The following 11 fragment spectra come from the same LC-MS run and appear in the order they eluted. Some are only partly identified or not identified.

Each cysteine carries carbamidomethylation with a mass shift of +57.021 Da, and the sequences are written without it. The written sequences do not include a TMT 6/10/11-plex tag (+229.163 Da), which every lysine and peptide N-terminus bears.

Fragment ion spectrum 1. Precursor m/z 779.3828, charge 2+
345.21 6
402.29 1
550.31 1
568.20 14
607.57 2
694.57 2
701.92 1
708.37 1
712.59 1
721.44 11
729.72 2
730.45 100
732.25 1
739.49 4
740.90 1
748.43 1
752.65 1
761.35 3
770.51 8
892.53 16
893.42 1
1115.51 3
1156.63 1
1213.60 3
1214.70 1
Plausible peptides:
  DGPS[+79.9663]PTSGSSK | 98%
Formula: C56[13C]8H107N14[15N]2O26P | Monoisotopic mass: 1556.7489 Da | Bond coverage: 3 of 10 | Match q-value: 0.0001
Ions assigned:
- 345.21: b1
- 402.29: b2
- 568.20: b4-98
- 730.45: prec-98^2+
- 770.51: prec-18^2+
- 892.53: y7
- 893.42: y7 M+1
- 1115.51: y10-98
- 1213.60: y10
- 1214.70: y10 M+1

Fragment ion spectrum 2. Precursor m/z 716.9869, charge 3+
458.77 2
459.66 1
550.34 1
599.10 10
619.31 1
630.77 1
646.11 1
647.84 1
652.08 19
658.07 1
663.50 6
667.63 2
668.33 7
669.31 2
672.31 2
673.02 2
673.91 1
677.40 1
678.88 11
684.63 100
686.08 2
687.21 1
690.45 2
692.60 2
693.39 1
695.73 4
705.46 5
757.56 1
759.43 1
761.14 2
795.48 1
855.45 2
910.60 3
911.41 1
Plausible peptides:
  AGALM[+15.9949]ARPNS[+79.9663]PQSSGS[+79.9663]GR | 20%
  AGALM[+15.9949]ARPNS[+79.9663]PQSS[+79.9663]GSGR | 20%
  AGALM[+15.9949]ARPNS[+79.9663]PQS[+79.9663]SGSGR | 15%
  another sequence or form | 45%
Positional isomers that this scan does not fully resolve.
Ions assigned for the leading candidate:
- 458.77: b7^2+
- 599.10: b10-98^2+
- 684.63: prec-98^3+
- 910.60: b16-98^2+

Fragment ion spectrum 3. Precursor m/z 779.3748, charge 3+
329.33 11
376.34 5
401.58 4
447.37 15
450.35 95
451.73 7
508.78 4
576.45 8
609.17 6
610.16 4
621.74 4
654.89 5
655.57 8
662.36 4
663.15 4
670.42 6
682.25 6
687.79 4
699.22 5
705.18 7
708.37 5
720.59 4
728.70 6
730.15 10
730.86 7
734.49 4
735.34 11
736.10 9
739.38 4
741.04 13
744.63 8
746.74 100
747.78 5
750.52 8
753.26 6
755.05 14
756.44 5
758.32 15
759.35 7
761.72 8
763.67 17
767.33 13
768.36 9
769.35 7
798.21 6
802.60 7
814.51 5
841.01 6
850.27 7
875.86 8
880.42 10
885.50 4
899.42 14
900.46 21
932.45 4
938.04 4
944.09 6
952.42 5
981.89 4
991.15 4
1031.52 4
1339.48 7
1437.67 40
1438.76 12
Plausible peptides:
  VPT[+79.9663]QQSEDDQPPEEAK | 50%
  VPTQQS[+79.9663]EDDQPPEEAK | 50%
Positional isomers that this scan does not fully resolve.
Ions assigned for the leading candidate:
- 329.33: b1
- 376.34: y1
- 447.37: y2
- 450.35: y6^2+
- 576.45: y3
- 670.42: b10-98^2+
- 735.34: b4
- 746.74: prec-98^3+
- 767.33: b12-98^2+
- 802.60: y5
- 899.42: y6
- 1437.67: b10
- 1438.76: b10 M+1

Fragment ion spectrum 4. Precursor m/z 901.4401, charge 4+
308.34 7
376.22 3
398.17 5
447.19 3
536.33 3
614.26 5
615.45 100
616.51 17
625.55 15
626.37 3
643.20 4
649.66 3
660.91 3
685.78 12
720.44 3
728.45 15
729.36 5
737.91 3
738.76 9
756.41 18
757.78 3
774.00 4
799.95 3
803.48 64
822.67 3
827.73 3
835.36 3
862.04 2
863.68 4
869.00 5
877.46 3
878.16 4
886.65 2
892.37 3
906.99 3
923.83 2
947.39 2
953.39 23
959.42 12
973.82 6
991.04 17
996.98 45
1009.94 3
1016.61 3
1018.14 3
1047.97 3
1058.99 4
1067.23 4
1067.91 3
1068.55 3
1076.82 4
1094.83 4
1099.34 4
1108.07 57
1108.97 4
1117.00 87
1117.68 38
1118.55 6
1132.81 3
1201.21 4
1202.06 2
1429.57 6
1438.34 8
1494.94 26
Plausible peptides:
  SAT[+79.9663]PATDGRAT[+79.9663]PATEESTVPATQSSALPAAK | 40%
  S[+79.9663]ATPATDGRAT[+79.9663]PATEESTVPATQSSALPAAK | 10%
  SAT[+79.9663]PATDGRATPATEES[+79.9663]TVPATQSSALPAAK | 5%
  SATPAT[+79.9663]DGRAT[+79.9663]PATEESTVPATQSSALPAAK | 5%
  another sequence or form | 40%
Positional isomers that this scan does not fully resolve.
Ions assigned for the leading candidate:
- 308.34: y4^2+
- 376.22: y1
- 447.19: y2
- 615.45: y4
- 616.51: y4 M+1
- 660.91: b11-98^2+
- 685.78: y12^2+
- 728.45: y5
- 729.36: y5 M+1
- 886.65: y7
- 953.39: b7
- 1108.07: b19-18^2+
- 1117.00: b19^2+
- 1201.21: b21^2+
- 1438.34: b26^2+
- 1494.94: b27^2+

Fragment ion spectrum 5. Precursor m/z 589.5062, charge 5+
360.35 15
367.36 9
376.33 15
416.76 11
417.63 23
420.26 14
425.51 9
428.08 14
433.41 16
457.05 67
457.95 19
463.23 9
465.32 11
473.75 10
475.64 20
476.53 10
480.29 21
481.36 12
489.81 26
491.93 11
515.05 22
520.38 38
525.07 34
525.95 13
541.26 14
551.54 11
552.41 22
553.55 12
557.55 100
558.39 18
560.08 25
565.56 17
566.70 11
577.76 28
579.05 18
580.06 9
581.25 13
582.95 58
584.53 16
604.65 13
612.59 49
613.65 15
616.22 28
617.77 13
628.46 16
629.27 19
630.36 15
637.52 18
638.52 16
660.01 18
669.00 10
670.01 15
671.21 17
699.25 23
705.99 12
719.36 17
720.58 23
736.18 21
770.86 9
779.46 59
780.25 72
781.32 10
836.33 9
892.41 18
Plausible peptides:
  HIPAALPVSGTLSSSNPDLLQS[+79.9663]HHR | 55%
  HIPAALPVSGTLSSS[+79.9663]NPDLLQSHHR | 20%
  HIPAALPVSGTLSS[+79.9663]SNPDLLQSHHR | 15%
  HIPAALPVSGTLS[+79.9663]SSNPDLLQSHHR | 5%
Positional isomers that this scan does not fully resolve.
Ions assigned for the leading candidate:
- 367.36: b1
- 480.29: b2
- 515.05: b8^2+
- 520.38: y13^3+
- 557.55: y14^3+
- 616.22: y4
- 637.52: b11^2+
- 719.36: b5
- 779.46: y13^2+

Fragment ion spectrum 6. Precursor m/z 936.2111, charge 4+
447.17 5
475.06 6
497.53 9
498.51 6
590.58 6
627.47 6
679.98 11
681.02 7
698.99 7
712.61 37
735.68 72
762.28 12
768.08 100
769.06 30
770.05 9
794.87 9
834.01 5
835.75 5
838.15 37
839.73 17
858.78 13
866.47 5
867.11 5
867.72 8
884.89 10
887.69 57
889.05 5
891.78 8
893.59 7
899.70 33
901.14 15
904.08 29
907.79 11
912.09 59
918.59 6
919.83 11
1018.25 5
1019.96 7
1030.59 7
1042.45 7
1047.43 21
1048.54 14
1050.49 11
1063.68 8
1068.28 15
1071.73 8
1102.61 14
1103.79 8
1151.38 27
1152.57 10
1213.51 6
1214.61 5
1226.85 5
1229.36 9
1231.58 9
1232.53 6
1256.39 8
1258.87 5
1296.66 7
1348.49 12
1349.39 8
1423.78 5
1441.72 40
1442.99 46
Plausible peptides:
  TPS[+79.9663]PPEEPSPLPSPTASPNHTLAPAS[+79.9663]PAPVRPR | 40%
  T[+79.9663]PSPPEEPSPLPSPTASPNHTLAPAS[+79.9663]PAPVRPR | 10%
  TPS[+79.9663]PPEEPSPLPS[+79.9663]PTASPNHTLAPASPAPVRPR | 10%
  TPS[+79.9663]PPEEPSPLPSPTAS[+79.9663]PNHTLAPASPAPVRPR | 5%
  another sequence or form | 35%
Positional isomers that this scan does not fully resolve.
Ions assigned for the leading candidate:
- 735.68: y21^3+
- 768.08: y22^3+
- 838.15: y24^3+
- 912.09: prec-98^4+
- 918.59: b6
- 1030.59: y9
- 1047.43: b7
- 1048.54: b7 M+1
- 1102.61: y21^2+
- 1151.38: y22^2+
- 1231.58: b9
- 1232.53: b9 M+1
- 1256.39: y24^2+
- 1348.49: y26^2+
- 1423.78: b11-18
- 1441.72: b11

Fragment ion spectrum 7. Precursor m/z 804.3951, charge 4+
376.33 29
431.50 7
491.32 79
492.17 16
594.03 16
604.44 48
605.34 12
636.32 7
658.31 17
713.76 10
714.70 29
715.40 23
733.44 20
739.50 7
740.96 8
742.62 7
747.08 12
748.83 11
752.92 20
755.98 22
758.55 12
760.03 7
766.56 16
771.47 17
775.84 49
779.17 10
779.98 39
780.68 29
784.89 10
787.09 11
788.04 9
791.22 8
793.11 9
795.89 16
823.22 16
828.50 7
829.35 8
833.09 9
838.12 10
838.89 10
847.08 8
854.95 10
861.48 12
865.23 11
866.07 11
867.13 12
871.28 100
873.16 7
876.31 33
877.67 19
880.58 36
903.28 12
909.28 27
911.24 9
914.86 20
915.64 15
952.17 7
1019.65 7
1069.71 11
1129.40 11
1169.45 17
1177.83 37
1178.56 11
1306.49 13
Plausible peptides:
  GDAAGDKLELSEDS[+79.9663]PNSEQELDK | 85%
  GDAAGDKLELSEDSPNS[+79.9663]EQELDK | 10%
Positional isomers that this scan does not fully resolve.
Formula: C123[13C]12H220N30[15N]3O54P | Monoisotopic mass: 3213.5535 Da | Bond coverage: 11 of 22 | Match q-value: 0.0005
Ions assigned for the leading candidate:
- 376.33: y1
- 431.50: y5^2+
- 491.32: y2
- 492.17: y2 M+1
- 594.03: b8^2+
- 604.44: y3
- 605.34: y3 M+1
- 658.31: b9^2+
- 715.40: y4-18 or b10^2+
- 733.44: y4
- 758.55: b11^2+
- 779.98: prec-98^4+
- 823.22: b12^2+
- 861.48: y5
- 880.58: b13^2+
- 1069.71: b16^2+
- 1177.83: b18^2+
- 1306.49: b20^2+

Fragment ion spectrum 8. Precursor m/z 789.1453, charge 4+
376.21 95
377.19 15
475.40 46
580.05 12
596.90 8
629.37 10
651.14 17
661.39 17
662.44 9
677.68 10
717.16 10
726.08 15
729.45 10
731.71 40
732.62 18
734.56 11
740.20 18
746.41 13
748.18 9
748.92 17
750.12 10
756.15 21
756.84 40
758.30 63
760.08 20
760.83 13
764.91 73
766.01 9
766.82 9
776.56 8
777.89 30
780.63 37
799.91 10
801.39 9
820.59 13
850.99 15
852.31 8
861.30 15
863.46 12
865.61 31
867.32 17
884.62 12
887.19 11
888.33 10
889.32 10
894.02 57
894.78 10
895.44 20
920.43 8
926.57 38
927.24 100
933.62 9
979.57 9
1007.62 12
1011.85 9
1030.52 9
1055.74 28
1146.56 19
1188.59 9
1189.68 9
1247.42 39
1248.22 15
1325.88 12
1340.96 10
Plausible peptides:
  KVAELEEEQSQGSSS[+79.9663]YSDWVK | 35%
  KVAELEEEQSQGSS[+79.9663]SYSDWVK | 30%
  KVAELEEEQSQGSSSY[+79.9663]SDWVK | 15%
  KVAELEEEQSQGS[+79.9663]SSYSDWVK | 15%
Positional isomers that this scan does not fully resolve.
Ions assigned for the leading candidate:
- 376.21: y1
- 377.19: y1 M+1
- 475.40: y2
- 629.37: b7^2+
- 661.39: y3
- 662.44: y3 M+1
- 729.45: a3
- 764.91: prec-98^4+
- 776.56: y4
- 801.39: b10^2+
- 820.59: y12^2+
- 863.46: y5
- 865.61: b11^2+
- 884.62: y13^2+
- 894.02: b12^2+
- 1247.42: b18^2+
- 1340.96: b20-98^2+

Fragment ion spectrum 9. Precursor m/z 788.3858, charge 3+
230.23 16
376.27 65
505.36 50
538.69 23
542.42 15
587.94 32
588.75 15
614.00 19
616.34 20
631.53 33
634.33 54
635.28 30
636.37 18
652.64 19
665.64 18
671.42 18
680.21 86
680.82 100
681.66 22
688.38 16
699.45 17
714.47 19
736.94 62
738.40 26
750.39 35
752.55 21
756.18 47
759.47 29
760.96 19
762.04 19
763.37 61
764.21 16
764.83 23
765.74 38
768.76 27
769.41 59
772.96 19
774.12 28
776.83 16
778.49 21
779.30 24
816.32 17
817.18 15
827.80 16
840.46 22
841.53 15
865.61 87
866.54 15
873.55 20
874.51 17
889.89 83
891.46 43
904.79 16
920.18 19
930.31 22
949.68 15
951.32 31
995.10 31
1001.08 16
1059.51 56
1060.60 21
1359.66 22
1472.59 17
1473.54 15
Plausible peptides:
  SYSS[+79.9663]PDITQALQEEEK | 65%
  SYS[+79.9663]SPDITQALQEEEK | 25%
  S[+79.9663]YSSPDITQALQEEEK | 5%
Positional isomers that this scan does not fully resolve.
Ions assigned for the leading candidate:
- 376.27: y1
- 505.36: y2
- 616.34: y3-18
- 631.53: b10-98^2+
- 634.33: y3
- 671.42: b10-18^2+
- 680.21: b10^2+
- 736.94: b11^2+
- 756.18: prec-98^3+
- 763.37: y4
- 764.21: y4 M+1
- 816.32: b13-98^2+
- 865.61: b13^2+
- 891.46: y5
- 930.31: b14^2+
- 1059.51: b7
- 1060.60: b7 M+1
- 1359.66: b10
- 1472.59: b11
- 1473.54: b11 M+1

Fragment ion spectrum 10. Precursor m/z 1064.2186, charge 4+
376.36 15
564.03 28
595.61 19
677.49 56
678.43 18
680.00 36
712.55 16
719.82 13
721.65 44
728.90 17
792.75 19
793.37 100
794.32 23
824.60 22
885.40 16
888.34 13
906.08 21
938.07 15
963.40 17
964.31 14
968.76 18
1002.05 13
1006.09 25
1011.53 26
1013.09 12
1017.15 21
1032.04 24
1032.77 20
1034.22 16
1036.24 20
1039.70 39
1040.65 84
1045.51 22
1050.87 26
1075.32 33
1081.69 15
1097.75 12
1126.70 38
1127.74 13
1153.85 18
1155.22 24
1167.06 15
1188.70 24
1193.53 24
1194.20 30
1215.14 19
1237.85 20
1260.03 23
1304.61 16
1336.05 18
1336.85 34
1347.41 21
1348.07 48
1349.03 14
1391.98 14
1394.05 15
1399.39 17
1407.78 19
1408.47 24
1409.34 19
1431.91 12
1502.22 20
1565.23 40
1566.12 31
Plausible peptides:
  CTIAGVAYGHVPEPEDYGCS[+79.9663]PDEWQSSQFGDEK | 65%
  CTIAGVAYGHVPEPEDY[+79.9663]GCSPDEWQSSQFGDEK | 20%
  another sequence or form | 15%
Positional isomers that this scan does not fully resolve.
Ions assigned for the leading candidate:
- 376.36: y1
- 564.03: y8^2+
- 677.49: y4
- 678.43: y4 M+1
- 680.00: b11^2+
- 793.37: b13^2+
- 824.60: y5
- 906.08: b15^2+
- 1006.09: y15-98^2+
- 1036.24: b17-18^2+
- 1039.70: y7
- 1126.70: y8
- 1127.74: y8 M+1
- 1153.85: b19^2+
- 1194.20: y29^3+
- 1407.78: b23^2+

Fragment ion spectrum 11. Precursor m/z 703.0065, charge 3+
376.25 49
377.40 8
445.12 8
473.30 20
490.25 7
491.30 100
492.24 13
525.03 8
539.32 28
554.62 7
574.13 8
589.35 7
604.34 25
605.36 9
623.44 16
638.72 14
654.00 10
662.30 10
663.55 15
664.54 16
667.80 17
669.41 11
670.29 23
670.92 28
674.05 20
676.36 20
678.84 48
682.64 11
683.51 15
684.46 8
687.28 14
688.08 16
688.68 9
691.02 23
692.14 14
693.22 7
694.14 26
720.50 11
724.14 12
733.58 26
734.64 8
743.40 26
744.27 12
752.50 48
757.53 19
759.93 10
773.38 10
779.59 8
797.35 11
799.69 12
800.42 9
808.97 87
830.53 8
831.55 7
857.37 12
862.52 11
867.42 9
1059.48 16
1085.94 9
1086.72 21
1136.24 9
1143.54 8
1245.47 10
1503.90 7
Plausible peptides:
  T[+79.9663]PSFTSEWEEIDK | 40%
  TPSFT[+79.9663]SEWEEIDK | 25%
  TPSFTS[+79.9663]EWEEIDK | 20%
  TPS[+79.9663]FTSEWEEIDK | 5%
Positional isomers that this scan does not fully resolve.
Ions assigned for the leading candidate:
- 376.25: y1
- 377.40: y1 M+1
- 473.30: y2-18
- 490.25: b2-18
- 491.30: y2
- 492.24: y2 M+1
- 525.03: y6^2+
- 589.35: y7^2+
- 604.34: y3
- 605.36: y3 M+1
- 623.44: b8^2+
- 638.72: b9-98^2+
- 670.29: prec-98^3+
- 678.84: b9-18^2+
- 683.51: y9^2+
- 688.08: b9^2+
- 743.40: b10-18^2+
- 752.50: b10^2+
- 759.93: b11-98^2+
- 800.42: y11^2+
- 808.97: b11^2+
- 857.37: b12-18^2+
- 862.52: y5
- 1059.48: b7
- 1245.47: b8

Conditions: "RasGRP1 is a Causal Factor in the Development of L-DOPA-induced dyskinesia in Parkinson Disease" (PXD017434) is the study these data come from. Sample origin: Mus musculus. Conditions of this sample: material: striatum; treatment: L-DOPA; extract: phosphopeptide enrichment (Fe-NTA). Enzyme used for proteolysis: trypsin. Which instrument and fragmentation? Orbitrap Fusion and CID. Fragment m/z values are accurate only to about 0.5.